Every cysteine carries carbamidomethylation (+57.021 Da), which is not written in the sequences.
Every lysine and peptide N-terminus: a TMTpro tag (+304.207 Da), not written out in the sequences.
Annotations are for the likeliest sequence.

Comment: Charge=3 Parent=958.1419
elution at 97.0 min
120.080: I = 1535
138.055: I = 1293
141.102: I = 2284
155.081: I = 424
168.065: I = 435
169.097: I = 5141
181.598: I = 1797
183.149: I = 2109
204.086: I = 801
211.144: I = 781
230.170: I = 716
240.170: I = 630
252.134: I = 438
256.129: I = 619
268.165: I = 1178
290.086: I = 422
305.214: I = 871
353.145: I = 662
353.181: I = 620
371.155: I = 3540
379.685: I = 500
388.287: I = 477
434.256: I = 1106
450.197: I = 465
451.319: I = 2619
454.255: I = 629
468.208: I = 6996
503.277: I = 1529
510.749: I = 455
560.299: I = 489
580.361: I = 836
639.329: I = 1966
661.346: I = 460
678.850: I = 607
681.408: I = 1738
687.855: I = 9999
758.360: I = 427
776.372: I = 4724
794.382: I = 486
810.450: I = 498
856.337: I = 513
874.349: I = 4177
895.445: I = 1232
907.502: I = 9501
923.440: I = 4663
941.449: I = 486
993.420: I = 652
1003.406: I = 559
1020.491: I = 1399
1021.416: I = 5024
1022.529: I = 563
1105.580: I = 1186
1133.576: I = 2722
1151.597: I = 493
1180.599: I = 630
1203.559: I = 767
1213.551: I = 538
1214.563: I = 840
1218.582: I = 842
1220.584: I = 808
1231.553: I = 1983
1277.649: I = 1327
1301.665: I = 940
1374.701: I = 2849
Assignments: [(687.86, "y10^2+"), (907.50, "y5"), (468.21, "int(PPGTD)"), (169.10, "int(PA)"), (1021.42, "b6"), (776.37, "b5-98"), (923.44, "b6-98"), (874.35, "b5"), (371.16, "int(PGTD)"), (1374.70, "y10"), (1133.58, "b8-98"), (451.32, "y1"), (141.10, "int(PA-28)"), (183.15, "int(PI-28)"), (1231.55, "b8"), (639.33, "y9^2+"), (681.41, "y3"), (120.08, "imm(F)"), (503.28, "b2-98"), (1020.49, "b7-98"), (1277.65, "y9"), (268.17, "int(PAV)"), (434.26, "b1"), (1301.67, "b10-98"), (305.21, "cleaved tag"), (580.36, "y2"), (211.14, "int(PI)"), (1203.56, "a8"), (993.42, "a6"), (1180.60, "y8"), (454.26, "y5^2+"), (353.18, "int(PPGT)"), (256.13, "int(PGT)"), (678.85, "y10-18^2+"), (1022.53, "y6"), (1003.41, "b6-18"), (1213.55, "b8-18"), (856.34, "b5-18"), (810.45, "y4"), (560.30, "b3-98"), (661.35, "b4-98"), (252.13, "int(PPG)"), (155.08, "int(PG)")]
Possible peptides: {"ES[+79.9663]GTDFPIPAVPPGTDPETEK": "90%", "ESGT[+79.9663]DFPIPAVPPGTDPETEK": "5%"}
These differ only in where the modification sits.
PTMs: phosphorylation on S2 | Calculated monoisotopic mass: 2871.4076 Da | Precursor mass error: -1.3 ppm | Bonds covered: 13 of 20 | Organism: Mus musculus | Neutral mass: 2871.404 Da

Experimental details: The origin of the sample is Mus musculus. Conditions of this sample: strain: Collaborative Cross strains (mixed in multiplex); material: heart; treatment: fasted 6 hours; extract: Fe-NTA phosphopeptide enrichment; multiplexed samples: male and female mice of 58 Collaborative Cross strains plus pooled reference. Proteins were subjected to digestion with trypsin. Fragmented using HCD.